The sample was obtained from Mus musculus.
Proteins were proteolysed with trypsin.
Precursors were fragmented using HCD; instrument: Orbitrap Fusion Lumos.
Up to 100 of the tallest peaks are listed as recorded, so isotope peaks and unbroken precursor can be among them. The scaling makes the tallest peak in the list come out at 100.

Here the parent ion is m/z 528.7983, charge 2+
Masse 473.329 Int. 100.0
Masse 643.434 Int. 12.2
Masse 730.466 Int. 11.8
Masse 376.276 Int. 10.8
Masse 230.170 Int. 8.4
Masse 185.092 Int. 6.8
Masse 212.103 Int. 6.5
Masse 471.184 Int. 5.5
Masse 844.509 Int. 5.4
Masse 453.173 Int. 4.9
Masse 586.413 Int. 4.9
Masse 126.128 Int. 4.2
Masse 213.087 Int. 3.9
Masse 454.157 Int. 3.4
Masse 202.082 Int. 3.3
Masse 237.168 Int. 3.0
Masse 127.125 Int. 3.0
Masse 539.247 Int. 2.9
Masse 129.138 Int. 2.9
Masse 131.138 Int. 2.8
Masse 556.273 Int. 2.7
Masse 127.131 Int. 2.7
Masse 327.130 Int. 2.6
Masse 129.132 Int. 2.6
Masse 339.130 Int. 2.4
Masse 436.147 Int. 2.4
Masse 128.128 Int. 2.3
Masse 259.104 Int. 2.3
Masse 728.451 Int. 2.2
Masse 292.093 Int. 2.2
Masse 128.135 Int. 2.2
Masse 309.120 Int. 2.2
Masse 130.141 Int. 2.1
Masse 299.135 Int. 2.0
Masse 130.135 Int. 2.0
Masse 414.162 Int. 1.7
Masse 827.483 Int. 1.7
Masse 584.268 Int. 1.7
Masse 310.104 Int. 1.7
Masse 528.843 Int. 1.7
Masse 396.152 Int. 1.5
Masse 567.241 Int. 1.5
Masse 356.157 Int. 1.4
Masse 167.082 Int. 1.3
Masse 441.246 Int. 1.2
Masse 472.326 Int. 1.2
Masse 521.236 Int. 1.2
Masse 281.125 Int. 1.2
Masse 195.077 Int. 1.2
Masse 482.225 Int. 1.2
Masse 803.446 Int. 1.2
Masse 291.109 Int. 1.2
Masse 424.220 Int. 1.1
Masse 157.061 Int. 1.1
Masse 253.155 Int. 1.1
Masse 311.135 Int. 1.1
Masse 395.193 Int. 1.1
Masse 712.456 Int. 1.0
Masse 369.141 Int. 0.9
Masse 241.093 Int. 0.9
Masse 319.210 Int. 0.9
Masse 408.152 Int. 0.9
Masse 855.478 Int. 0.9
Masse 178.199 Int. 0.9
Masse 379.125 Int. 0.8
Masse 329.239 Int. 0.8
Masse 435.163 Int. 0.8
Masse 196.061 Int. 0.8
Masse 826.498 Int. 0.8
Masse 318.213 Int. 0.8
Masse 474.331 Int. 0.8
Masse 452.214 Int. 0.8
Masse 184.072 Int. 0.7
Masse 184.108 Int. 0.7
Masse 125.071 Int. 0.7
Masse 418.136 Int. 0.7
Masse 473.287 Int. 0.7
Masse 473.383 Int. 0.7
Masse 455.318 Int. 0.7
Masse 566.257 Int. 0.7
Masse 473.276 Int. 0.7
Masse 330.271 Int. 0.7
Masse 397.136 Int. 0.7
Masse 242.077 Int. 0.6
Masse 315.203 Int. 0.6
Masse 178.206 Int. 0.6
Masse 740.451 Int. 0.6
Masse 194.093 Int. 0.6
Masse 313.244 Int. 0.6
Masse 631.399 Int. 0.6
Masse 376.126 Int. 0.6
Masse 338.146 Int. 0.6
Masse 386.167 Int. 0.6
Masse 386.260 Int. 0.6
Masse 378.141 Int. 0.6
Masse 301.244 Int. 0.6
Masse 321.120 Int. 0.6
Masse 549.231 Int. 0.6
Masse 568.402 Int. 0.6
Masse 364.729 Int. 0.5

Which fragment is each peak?
y1 +K[TMT6plex] (376.28); y2 +P (473.33); y3 +L (586.41); y4 +G (643.43); y5 +S (730.47); y6 +N (844.51); b2 +DP (213.09); b3 +N (327.13); b4 +S (414.16); b5 +G (471.18); b6 +L (584.27); y2-H2O (455.32); y3-H2O (568.40); y5-H2O (712.46); y6-H2O (826.50); y6-NH3 (827.48); b2-H2O (195.08); b3-H2O (309.12); b3-NH3 (310.10); b4-H2O (396.15); b4-NH3 (397.14); b5-H2O (453.17); b5-NH3 (454.16); b6-H2O (566.26); b6-NH3 (567.24); a2 (185.09); a3 (299.14); a4 (386.17); a6 (556.27); int NS-H2O (184.07); int PN-CO (184.11); int NS (202.08); int PN (212.10); int NSG-H2O (241.09); int NSG (259.10); int PNSG (356.16); whole tag (230.17); reporter (126.13); reporter (127.13); reporter (127.13); reporter (128.13); reporter (128.14); reporter (129.13); reporter (129.14); reporter (130.14); reporter (130.14); reporter (131.14); y2 M+1 (474.33)

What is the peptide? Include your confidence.
DPNSGLPK[TMT6plex] (prob. 99%)

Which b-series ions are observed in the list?
b2, b3, b4, b5 and b6.